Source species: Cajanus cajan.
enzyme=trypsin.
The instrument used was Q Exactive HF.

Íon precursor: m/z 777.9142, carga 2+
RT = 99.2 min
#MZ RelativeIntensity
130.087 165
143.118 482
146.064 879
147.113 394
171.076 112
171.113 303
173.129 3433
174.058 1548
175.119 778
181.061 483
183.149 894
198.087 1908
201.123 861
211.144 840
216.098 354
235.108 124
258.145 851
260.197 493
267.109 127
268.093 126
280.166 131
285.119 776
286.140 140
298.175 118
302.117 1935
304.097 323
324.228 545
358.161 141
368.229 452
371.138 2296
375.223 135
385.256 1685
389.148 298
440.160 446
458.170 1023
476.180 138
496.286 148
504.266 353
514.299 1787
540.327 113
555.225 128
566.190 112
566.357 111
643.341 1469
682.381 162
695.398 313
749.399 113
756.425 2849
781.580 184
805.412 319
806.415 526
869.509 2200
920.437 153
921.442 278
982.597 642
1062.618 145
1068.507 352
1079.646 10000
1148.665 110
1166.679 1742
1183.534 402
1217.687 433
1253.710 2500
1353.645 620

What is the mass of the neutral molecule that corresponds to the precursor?
Mass (neutral) 1553.814 Da, computed as (m/z − 1.00728) × 2.

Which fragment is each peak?
175.119,y1
385.256,y3
514.299,y4
643.341,y5
756.425,y6
869.509,y7
982.597,y8
1079.646,y9
540.327,y9(2+)
1166.679,y10
1253.710,y11
174.058,b1
302.117,b2
389.148,b3
476.180,b4
368.229,y3-NH3
496.286,y4-H2O
1062.618,y9-NH3
1148.665,y10-H2O
682.381,y12-H2O(2+)
371.138,b3-H2O
458.170,b4-H2O
555.225,b5-H2O
146.064,a1
183.149,int PL-CO
198.087,int QS-H2O
211.144,int PL
216.098,int QS
280.166,int SPL-H2O
298.175,int SPL
324.228,int PLL
566.357,int PLLLE
695.398,int PLLLEE

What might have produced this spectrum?
(+42.01)-MQSSPLLLEEPIR (prob. 99%)

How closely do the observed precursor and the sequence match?
Compared with the calculated m/z (777.9134), the error amounts to +1.0 ppm.